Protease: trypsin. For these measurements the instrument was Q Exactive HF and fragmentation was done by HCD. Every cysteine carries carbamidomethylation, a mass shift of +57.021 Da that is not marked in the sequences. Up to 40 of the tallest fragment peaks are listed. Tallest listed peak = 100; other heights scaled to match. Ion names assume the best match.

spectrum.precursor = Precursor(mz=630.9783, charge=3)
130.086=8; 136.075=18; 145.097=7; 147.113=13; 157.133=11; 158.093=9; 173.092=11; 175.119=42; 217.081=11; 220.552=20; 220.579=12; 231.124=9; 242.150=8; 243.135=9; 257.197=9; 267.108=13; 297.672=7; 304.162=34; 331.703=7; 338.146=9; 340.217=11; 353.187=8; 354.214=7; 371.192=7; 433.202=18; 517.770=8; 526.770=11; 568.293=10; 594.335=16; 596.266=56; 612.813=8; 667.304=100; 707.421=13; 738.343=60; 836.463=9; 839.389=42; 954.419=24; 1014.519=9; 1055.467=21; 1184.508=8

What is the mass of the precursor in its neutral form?
1889.913 Da [(m/z − 1.00728) × 3].

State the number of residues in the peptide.
Residue count: 16.

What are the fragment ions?
667.304 -> y5, 738.343 -> y6, 596.266 -> y4, 839.389 -> y7, 175.119 -> y1, 304.162 -> y2, 954.419 -> y8, 1055.467 -> y9, 136.075 -> Imm-Y, 433.202 -> y3, 594.335 -> b5, 707.421 -> b6, 267.108 -> internal HE, 217.081 -> internal TD, 526.770 -> b9^2, 173.092 -> internal TA, 568.293 -> b10-H2O^2, 158.093 -> y1-NH3, 257.197 -> b2, 836.463 -> b7, 338.146 -> internal HEA, 243.135 -> internal IE, 517.770 -> b9-H2O^2, 1184.508 -> y10, 612.813 -> b11^2, 297.672 -> b5^2, 354.214 -> b6^2, 145.097 -> internal TA-CO

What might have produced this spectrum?
1. KKHEAIETDTAAYEER 0.99

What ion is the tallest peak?
At m/z 667.304: y5, corresponding to the last 5 residues (AYEER), charge 1+.

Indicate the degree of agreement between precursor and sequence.
Computed m/z 630.9779, giving +0.6 ppm error.

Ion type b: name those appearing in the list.
b2, b5, b6, b7, b9 and b11.